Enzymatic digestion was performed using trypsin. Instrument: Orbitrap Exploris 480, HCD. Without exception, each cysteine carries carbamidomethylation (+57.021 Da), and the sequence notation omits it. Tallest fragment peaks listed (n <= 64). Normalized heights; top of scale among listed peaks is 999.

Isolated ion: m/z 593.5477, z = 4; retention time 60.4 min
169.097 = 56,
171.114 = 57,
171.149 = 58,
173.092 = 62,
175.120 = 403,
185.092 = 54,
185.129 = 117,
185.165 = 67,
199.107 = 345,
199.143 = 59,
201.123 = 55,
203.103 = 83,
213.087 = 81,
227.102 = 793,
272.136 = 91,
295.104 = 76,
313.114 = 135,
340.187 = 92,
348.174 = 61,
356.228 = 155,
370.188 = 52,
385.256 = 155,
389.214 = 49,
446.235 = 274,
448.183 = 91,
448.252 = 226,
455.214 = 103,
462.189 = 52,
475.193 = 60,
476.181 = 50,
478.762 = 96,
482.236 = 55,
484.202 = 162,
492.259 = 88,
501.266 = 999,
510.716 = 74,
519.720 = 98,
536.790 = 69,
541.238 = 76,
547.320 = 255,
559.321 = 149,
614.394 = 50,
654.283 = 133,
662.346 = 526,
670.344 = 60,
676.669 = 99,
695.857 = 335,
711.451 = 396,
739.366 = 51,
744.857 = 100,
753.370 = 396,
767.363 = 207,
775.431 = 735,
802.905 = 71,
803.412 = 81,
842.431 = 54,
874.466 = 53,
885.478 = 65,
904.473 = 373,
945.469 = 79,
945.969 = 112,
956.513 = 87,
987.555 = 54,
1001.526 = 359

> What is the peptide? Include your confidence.
* TTAAHGDLVN[+0.9840]GYREPTQLGVDR, 99%

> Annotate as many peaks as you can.
175.120 (y1), 753.370 (y13^2+), 695.857 (y12^2+), 446.235 (y4), 767.363 (b8), 559.321 (y5), 654.283 (b7), 945.969 (y17^2+ M+1), 744.857 (y13-17^2+), 272.136 (y2-18), 203.103 (b2), 803.412 (y14^2+ M+1), 945.469 (y17^2+), 802.905 (y14^2+), 885.478 (y8), 670.344 (y6-17), 482.236 (b5), 185.092 (b2-18), 389.214 (y3)

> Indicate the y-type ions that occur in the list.
y1, y3, y4, y5, y8, y12, y13, y14 and y17.